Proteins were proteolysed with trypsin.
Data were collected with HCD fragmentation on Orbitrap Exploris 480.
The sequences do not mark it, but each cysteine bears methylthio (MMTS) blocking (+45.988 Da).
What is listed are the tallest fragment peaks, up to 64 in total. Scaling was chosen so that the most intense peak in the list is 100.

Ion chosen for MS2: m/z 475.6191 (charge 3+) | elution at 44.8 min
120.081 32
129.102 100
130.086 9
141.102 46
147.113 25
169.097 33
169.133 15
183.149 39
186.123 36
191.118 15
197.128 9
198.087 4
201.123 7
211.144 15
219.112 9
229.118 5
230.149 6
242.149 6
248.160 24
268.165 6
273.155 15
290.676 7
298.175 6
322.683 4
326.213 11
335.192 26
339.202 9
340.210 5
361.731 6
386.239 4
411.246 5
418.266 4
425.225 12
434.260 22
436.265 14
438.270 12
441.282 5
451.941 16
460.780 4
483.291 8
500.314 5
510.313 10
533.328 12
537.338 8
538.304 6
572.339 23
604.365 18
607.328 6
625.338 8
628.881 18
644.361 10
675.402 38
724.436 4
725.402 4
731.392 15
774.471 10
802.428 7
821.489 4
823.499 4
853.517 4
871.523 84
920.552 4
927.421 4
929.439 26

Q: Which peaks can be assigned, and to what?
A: [(129.102, "y1-H2O+"), (130.086, "y1-NH3+"), (141.102, "a2+"), (147.113, "y1+"), (169.097, "b2+"), (169.133, "int PV-CO"), (183.149, "int PL-CO"), (186.123, "int GK"), (197.128, "int PV"), (201.123, "int LS"), (211.144, "int PL"), (230.149, "y2-H2O+"), (242.149, "int VAA"), (248.160, "y2+"), (268.165, "int PVA"), (273.155, "int SGK"), (298.175, "int PLS"), (335.192, "y3+"), (339.202, "int PVAA"), (386.239, "int LSGK"), (411.246, "b9++"), (434.260, "y4+"), (436.265, "y9++"), (438.270, "int PVAAV"), (451.941, "y14+++"), (483.291, "int PLSGK"), (500.314, "y10++"), (533.328, "y5+"), (537.338, "int PVAAVV"), (572.339, "y12++"), (604.365, "y6+"), (628.881, "y13++"), (675.402, "y7+"), (774.471, "y8+"), (821.489, "b9+"), (853.517, "y9-H2O+"), (871.523, "y9+")]

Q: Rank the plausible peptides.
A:
1) APLSGKPVAAVVSTK, probability 99%
Likely co-fragmented peptide: FASPETGIK, charge 2, m/z 475.25; its peaks: b2+ 219.112, y4+ 418.266, y6+ 644.361, y7+ 731.392, y8+ 802.428